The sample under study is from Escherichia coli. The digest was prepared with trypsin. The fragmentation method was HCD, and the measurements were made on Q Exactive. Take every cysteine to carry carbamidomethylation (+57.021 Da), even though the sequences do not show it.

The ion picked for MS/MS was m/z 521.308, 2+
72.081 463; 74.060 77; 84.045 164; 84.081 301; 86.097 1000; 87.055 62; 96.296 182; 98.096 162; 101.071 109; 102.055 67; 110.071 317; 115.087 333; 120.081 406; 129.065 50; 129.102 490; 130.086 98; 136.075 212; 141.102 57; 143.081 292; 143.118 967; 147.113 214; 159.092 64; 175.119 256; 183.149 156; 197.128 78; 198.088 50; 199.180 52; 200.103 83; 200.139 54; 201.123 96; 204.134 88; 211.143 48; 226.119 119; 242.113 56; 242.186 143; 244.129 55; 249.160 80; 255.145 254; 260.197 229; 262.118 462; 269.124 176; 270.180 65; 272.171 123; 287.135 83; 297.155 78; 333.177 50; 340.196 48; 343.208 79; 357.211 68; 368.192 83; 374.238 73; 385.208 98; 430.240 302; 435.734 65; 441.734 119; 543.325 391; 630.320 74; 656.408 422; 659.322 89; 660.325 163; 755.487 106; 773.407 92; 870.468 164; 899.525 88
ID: AAGSVLISAPR
Conf.: 99%
PTMs: none
Chemical formula: C45H80N14O14
Share of listed intensity explained: 40%
Source protein: Cell division protein ZapD (zapD, Q8X988)
Residues: 97-107
Neutral mass: 1040.601 Da
What each peak is: 72.081 immonium V | 86.097 immonium L/I | 115.087 a2 | 143.081 b2 | 175.119 y1 | 200.103 b3 | 226.119 internal GSV-H2O | 244.129 internal GSV | 255.145 y2-NH3 | 269.124 b4-H2O | 272.171 y2 | 287.135 b4 | 343.208 y3 | 357.211 internal GSVL | 368.192 b5-H2O | 430.240 y4 | 543.325 y5 | 656.408 y6 | 899.525 y9